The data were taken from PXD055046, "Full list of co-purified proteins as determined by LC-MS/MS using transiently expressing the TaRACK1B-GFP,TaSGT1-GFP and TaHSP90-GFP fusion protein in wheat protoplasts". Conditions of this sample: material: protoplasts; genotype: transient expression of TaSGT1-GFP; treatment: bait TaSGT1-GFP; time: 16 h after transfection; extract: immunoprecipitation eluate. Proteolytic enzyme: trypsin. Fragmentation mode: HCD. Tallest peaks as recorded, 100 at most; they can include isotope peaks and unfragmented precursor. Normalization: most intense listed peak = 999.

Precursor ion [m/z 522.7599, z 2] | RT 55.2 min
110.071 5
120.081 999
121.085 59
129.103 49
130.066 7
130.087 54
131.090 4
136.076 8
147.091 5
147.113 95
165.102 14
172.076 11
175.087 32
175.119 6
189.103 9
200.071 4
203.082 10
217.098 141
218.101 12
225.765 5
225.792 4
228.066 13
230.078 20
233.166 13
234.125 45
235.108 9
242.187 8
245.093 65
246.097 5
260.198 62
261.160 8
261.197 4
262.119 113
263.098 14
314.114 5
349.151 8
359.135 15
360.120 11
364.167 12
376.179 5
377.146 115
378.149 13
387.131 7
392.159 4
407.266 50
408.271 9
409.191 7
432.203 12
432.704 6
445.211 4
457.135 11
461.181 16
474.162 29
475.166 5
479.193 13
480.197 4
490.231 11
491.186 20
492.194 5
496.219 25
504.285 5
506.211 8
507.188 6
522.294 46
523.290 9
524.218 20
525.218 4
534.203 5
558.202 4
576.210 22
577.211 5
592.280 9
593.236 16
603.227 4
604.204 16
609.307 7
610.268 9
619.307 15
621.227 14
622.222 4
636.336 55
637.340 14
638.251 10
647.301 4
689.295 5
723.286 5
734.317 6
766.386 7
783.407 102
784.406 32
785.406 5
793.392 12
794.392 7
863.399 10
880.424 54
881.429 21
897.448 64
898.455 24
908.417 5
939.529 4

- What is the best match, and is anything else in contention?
  FNFNDFLK
P(correct): 99%

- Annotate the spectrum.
  147.11 y1, 260.20 y2, 407.27 y3, 636.34 y5, 783.41 y6, 897.45 y7, 262.12 b2, 409.19 b3, 129.10 y1-H2O, 130.09 y1-NH3, 242.19 y2-H2O, 504.29 y4-H2O, 619.31 y5-NH3, 766.39 y6-NH3, 880.42 y7-NH3, 245.09 b2-NH3, 392.16 b3-NH3, 621.23 b5-NH3, 234.13 a2, 230.08 int(ND), 233.17 int(FL-CO), 261.16 int(FL), 377.15 int(FND), 490.23 int(NDFL), 491.19 int(NFND), 524.22 int(FNDF), 120.08 Imm-F, 121.09 Imm-F isotope, 131.09 y1-NH3 isotope, 246.10 b2-NH3 isotope, 378.15 int(FND) isotope, 408.27 y3 isotope, 492.19 int(NFND) isotope, 525.22 int(FNDF) isotope, 637.34 y5 isotope, 784.41 y6 isotope, 785.41 y6 2nd isotope, 881.43 y7-NH3 isotope, 898.46 y7 isotope

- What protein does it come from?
  signal-recognition-particle GTPase (CFC21_057130, A0A9R1GKK9), residues 400 to 407 (shared; other genes: 2).

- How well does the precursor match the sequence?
  m/z (calc) = 522.7611; error = -2.3 ppm.